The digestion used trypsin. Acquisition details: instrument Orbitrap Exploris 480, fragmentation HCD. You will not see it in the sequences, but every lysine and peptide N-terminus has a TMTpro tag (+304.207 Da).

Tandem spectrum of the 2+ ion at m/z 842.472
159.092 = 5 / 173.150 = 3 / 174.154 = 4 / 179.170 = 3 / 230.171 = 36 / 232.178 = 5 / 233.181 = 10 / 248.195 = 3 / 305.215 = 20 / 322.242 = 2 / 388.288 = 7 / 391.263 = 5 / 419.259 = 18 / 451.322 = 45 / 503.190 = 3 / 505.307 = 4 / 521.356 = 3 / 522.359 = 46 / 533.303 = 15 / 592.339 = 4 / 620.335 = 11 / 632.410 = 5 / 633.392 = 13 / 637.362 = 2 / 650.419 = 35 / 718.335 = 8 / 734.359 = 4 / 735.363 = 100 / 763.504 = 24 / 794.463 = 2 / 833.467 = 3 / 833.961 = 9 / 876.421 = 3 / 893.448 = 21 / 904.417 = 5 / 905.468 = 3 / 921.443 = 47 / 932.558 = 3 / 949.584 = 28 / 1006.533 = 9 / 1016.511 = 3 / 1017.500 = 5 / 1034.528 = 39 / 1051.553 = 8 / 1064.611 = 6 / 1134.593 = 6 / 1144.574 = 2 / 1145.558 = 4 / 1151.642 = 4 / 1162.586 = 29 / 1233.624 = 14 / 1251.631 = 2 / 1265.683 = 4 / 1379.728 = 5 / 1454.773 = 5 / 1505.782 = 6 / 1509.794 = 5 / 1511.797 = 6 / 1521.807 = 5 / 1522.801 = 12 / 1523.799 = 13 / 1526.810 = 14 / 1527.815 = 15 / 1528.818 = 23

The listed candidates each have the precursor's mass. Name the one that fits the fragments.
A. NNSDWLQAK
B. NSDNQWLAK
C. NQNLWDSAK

Best fit: A
Match counts for b and y ions: 16 for A, 8 for B and 6 for C.

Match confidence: near certain, 99%
Annotated peaks: b4 at 735.363, b5 at 921.443, y2 at 522.359, y1 at 451.322, b6 at 1034.528, y3 at 650.419, b7 at 1162.586, y5 at 949.584, y4 at 763.504, a5 at 893.448, cleaved tag at 305.215, b1 at 419.259, b2 at 533.303, b8 at 1233.624, y3-NH3 at 633.392, b3 at 620.335, a6 at 1006.533, prec-NH3^2+ at 833.961, b4-NH3 at 718.335, y6 at 1064.611, a7 at 1134.593, imm W at 159.092, y3-H2O at 632.410, b6-NH3 at 1017.500, b5-NH3 at 904.417, a1 at 391.263, b7-NH3 at 1145.558, y8 at 1265.683, a2 at 505.307, y7 at 1151.642, a3 at 592.339, y5-NH3 at 932.558, prec-H2O^2+ at 833.467, b6-H2O at 1016.511, int NSDW at 503.190, b7-H2O at 1144.574